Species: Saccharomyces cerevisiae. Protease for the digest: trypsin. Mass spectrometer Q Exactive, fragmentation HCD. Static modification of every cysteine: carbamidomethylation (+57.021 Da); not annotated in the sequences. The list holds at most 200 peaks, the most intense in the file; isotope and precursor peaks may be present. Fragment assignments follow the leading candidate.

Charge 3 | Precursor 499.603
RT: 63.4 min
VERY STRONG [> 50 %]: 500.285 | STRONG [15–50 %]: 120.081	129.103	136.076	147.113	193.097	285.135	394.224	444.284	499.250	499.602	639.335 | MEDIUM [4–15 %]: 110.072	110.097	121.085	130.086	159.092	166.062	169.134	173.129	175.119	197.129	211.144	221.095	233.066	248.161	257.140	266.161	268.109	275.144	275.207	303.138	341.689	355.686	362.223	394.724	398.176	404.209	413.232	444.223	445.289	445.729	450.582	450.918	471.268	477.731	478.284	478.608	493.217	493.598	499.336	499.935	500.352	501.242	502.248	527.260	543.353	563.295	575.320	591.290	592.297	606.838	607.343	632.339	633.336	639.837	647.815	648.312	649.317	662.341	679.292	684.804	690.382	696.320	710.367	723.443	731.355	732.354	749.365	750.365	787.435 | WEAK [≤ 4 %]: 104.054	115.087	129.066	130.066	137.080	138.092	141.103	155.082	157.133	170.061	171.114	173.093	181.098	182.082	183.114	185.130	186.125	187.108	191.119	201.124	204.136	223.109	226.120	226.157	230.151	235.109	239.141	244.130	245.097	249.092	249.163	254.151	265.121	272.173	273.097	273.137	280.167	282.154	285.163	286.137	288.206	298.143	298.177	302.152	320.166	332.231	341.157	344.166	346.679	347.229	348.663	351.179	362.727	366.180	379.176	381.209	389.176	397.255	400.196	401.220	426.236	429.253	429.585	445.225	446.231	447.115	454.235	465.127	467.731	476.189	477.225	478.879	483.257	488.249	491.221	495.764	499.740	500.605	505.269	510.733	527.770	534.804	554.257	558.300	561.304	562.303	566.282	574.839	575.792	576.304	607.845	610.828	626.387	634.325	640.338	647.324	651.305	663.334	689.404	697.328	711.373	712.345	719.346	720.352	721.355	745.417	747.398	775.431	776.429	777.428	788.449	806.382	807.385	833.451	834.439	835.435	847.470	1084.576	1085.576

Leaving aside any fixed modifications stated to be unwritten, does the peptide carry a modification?
Yes; oxidation on M8.

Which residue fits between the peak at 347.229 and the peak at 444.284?
Between the peaks lies a gap of 97.055, matching proline (P), for which the residue mass is 97.053.

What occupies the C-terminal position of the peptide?
Lysine, written K.

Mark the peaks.
mz,ion
147.113,y1 +K
248.161,y2 +T
347.229,y3 +V
444.284,y4 +P
543.353,y5 +V
690.382,y6 +M(ox)
787.435,y7 +P
394.224,y7^2+
1084.576,y10 +PEA
606.838,y11^2+ +K
450.582,y12^3+ +H
285.135,b2 +FH
413.232,b3 +K
639.335,b5 +PE
320.166,b5^2+
710.367,b6 +A
355.686,b6^2+
404.209,b7^2+ +P
477.731,b8^2+ +M(ox)
527.260,b9^2+ +V
575.792,b10^2+ +P
129.103,y1-H2O
130.086,y1-NH3
230.151,y2-H2O
626.387,y6-CH4SO
723.443,y7-CH4SO
362.223,y7-CH4SO^2+
574.839,y11-CH4SO^2+
346.679,b6-H2O^2+
257.140,a2
493.598,precursor-H2O^3+
499.602,precursor^3+
280.167,int(PVT-H2O)
298.143,int(PEA)
298.177,int(PVT)
344.166,int(PM(ox)V)
426.236,int(KPEA)
104.054,imm(M)
110.072,imm(H)
120.081,imm(F)
121.085,imm(F) iso1
249.163,y2 iso1
286.137,b2 iso1
362.727,y7-CH4SO^2+ iso1
394.724,y7^2+ iso1
445.289,y4 iso1
450.918,y12^3+ iso1
499.935,precursor^3+ iso1
607.343,y11^2+ iso1
607.845,y11^2+ iso2
640.338,b5 iso1
711.373,b6 iso1
1085.576,y10 iso1

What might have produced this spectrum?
{"FHKPEAPM(ox)VPVTK": 0.99}